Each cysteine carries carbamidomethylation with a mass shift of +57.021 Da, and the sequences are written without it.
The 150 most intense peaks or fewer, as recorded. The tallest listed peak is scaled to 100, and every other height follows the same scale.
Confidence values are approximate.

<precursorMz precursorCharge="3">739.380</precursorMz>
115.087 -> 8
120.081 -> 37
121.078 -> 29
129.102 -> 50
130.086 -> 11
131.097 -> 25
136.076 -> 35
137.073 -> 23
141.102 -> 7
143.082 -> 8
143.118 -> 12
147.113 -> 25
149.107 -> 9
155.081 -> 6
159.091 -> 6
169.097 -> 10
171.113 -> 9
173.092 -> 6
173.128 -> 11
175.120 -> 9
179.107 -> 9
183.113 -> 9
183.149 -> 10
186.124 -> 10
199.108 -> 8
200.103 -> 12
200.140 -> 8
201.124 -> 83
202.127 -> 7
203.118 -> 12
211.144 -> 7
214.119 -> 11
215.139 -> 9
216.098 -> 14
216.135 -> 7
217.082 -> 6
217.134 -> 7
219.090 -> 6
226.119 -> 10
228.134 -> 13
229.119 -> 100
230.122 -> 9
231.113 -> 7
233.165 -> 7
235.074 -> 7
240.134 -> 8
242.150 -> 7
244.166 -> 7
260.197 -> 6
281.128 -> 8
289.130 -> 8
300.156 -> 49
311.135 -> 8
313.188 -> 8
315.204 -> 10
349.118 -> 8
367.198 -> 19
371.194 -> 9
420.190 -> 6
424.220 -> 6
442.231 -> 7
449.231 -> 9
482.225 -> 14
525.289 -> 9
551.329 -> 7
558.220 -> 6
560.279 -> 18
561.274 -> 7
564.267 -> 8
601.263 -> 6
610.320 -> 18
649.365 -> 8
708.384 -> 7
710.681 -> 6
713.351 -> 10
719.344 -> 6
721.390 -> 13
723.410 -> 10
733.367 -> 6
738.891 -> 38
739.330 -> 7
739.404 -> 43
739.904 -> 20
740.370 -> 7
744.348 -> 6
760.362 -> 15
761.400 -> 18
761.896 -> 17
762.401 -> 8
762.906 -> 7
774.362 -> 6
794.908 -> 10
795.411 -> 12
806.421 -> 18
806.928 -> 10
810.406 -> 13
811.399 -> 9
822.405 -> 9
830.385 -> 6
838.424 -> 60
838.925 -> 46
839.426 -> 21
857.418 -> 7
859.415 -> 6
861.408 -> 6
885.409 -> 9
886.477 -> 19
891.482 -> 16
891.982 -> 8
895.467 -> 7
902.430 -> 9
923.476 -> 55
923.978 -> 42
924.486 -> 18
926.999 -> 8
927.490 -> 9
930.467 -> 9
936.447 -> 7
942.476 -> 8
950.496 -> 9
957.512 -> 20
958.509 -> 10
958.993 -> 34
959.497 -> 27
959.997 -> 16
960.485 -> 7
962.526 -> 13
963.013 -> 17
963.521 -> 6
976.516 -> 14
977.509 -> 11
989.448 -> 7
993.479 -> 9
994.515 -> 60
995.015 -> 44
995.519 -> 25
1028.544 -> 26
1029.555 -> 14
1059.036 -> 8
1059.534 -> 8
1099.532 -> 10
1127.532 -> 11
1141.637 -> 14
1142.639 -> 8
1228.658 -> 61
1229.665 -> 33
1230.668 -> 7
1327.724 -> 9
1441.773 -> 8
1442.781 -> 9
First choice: VEAAGLSM[Oxidation]NVSLAAYLKDGYK [almost certain, 99%]
Molecular formula: C98H158N24O32S | Intensity explained: 61% | From protein: Methylcrotonoyl-CoA carboxylase subunit alpha, mitochondrial (MCCA, Q42523) | Residues: 603-623 | Protein's organism: Arabidopsis thaliana | Measured neutral mass: 2215.118 Da
Marked peaks: 115.087 -> int(AA-CO), 129.102 -> y1-H2O, 130.086 -> y1-NH3, 136.076 -> imm Y, 143.082 -> int(AA), 143.118 -> int(GL-CO), 147.113 -> y1, 171.113 -> int(GL), 186.124 -> int(NV-CO), 200.103 -> int(AAG), 201.124 -> a2, 202.127 -> a2+i, 214.119 -> int(NV), 229.119 -> b2, 230.122 -> b2+i, 235.074 -> int(SM[Oxidation]), 242.150 -> int(AGL), 300.156 -> b3, 313.188 -> int(AAGL), 349.118 -> int(SM[Oxidation]N), 367.198 -> y3, 371.194 -> b4, 482.225 -> y4, 610.320 -> y5, 721.390 -> y13(2+), 723.410 -> y6, 762.906 -> y14-CH4SO(2+), 794.908 -> y14(2+), 795.411 -> y14(2+)+i, 806.421 -> y15-CH4SO(2+), 806.928 -> y15-CH4SO(2+)+i, 838.424 -> y15(2+), 838.925 -> y15(2+)+i, 839.426 -> y15(2+)+2i, 886.477 -> y7, 891.482 -> y17-CH4SO(2+), 891.982 -> y17-CH4SO(2+)+i, 923.476 -> y17(2+), 923.978 -> y17(2+)+i, 924.486 -> b10-CH4SO, 926.999 -> y18-CH4SO(2+), 927.490 -> y18-CH4SO(2+)+i, 957.512 -> y8, 958.509 -> y8+i, 958.993 -> y18(2+), 959.497 -> y18(2+)+i, 959.997 -> y18(2+)+2i, 960.485 -> y18(2+)+3i, 962.526 -> y19-CH4SO(2+), 963.013 -> y19-CH4SO(2+)+i, 963.521 -> y19-CH4SO(2+)+2i, 994.515 -> y19(2+), 995.015 -> y19(2+)+i, 995.519 -> y19(2+)+2i, 1028.544 -> y9, 1029.555 -> y9+i, 1059.036 -> y20(2+), 1059.534 -> y20(2+)+i, 1141.637 -> y10, 1142.639 -> y10+i, 1228.658 -> y11, 1229.665 -> y11+i, 1230.668 -> y11+2i, 1327.724 -> y12, 1441.773 -> y13, 1442.781 -> y13+i

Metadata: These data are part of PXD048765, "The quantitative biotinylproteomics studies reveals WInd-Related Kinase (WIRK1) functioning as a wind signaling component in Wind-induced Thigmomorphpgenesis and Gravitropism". The biological source of the sample is Arabidopsis thaliana. Sample details: material: aerial parts; treatment: wind 4 m/s for 5 min; genotype: MKK1-TurboID transgenic. Measured on Orbitrap Fusion Lumos.